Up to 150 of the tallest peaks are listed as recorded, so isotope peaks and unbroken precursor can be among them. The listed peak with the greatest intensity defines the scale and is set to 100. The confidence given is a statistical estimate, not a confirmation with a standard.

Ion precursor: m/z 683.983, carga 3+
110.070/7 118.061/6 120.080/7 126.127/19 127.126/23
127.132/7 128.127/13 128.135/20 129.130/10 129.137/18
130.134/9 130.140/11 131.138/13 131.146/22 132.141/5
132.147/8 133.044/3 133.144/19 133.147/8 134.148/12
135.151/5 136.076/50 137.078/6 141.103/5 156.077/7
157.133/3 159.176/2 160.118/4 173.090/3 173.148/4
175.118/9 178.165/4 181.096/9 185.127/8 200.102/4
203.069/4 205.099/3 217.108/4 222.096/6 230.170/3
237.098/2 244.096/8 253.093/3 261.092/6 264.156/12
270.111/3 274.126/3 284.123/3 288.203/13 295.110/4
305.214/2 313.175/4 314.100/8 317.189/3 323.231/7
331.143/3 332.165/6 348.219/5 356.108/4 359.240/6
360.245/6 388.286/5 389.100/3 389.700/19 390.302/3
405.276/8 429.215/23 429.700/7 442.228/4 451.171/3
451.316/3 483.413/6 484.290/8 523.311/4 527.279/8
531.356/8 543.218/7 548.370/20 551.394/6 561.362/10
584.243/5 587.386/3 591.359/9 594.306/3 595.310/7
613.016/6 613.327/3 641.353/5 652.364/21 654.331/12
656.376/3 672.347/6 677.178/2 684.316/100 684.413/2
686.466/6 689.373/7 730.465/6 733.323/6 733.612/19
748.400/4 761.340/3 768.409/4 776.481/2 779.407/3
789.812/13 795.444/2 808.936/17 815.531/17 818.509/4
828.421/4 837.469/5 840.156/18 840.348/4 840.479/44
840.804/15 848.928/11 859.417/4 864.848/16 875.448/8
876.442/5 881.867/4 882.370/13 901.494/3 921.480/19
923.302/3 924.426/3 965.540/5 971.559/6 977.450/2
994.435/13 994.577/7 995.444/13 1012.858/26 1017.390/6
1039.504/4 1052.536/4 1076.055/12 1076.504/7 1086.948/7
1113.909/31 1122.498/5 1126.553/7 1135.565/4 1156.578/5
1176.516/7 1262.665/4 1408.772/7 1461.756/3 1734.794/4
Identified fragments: 136.076: Imm-Y; 127.126: reporter; 429.215: y8-H2O++; 131.146: reporter; 128.135: reporter; 133.144: reporter; 126.127: reporter; 129.137: reporter; 131.138: reporter; 995.444: b7-H2O+ 13C; 288.203: y2+; 128.127: reporter; 994.435: b7-H2O+; 134.148: reporter; 130.140: reporter; 129.130: reporter; 130.134: reporter; 175.118: y1+; 133.147: reporter; 132.147: reporter; 127.132: reporter; 689.373: y6+; 359.240: y3+; 672.347: y6-NH3+; 137.078: Imm-Y 13C; 135.151: reporter; 132.141: reporter; 594.306: b3+; 133.044: Imm-C(cam); 305.214: tag ion
Best candidate: (tmtpro)-SSDSDESYGEGC(cam)IALR - 90%
PTMs: a TMTpro tag on the N-terminus and carbamidomethylation on C12
Chemical formula: C77[13C]7H133N21[15N]2O34S
Calculated mass: 2048.9282 Da
Matched intensity: 29%
Cleavages seen: 5 of 15
Protein match: Phosphatidylinositol 3,4,5-trisphosphate 5-phosphatase 1 (INPP5D, Q92835)
Location: 808-823

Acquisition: The specimen is from Homo sapiens. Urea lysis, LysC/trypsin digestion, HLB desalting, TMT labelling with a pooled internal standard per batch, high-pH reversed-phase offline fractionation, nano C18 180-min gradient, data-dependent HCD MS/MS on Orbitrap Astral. Conditions of this sample: run type: fraction series; material: spinal cord tissue; extract: high-pH reversed-phase peptide fraction; fraction: 28. Proteolysis: trypsin. Acquired on Orbitrap Astral with HCD.